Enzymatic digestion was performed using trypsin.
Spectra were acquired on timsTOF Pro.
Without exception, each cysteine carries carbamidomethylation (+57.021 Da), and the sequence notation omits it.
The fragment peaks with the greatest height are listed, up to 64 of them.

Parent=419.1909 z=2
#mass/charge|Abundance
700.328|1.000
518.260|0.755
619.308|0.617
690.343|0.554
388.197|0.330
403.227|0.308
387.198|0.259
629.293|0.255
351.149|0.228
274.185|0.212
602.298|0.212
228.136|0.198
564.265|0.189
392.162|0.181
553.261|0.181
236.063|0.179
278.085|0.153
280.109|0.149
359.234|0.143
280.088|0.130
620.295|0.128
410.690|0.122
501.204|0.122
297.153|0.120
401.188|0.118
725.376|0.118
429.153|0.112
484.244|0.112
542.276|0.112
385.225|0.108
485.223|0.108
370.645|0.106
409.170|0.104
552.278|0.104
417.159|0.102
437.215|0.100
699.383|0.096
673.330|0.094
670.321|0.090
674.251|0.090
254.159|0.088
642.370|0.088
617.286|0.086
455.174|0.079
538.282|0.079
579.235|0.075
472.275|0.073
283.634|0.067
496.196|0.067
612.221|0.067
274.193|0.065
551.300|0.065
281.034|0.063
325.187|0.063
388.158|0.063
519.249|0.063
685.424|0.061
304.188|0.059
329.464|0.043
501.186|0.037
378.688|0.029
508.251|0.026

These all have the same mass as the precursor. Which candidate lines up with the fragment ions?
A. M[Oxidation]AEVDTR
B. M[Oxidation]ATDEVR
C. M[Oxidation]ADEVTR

Option B: M[Oxidation]ATDEVR.

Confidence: 0.99
Fragment annotation:
  518.260 y4
  619.308 y5
  690.343 y6
  403.227 y3
  274.185 y2
  385.225 y3-H2O
  417.159 ATDE internal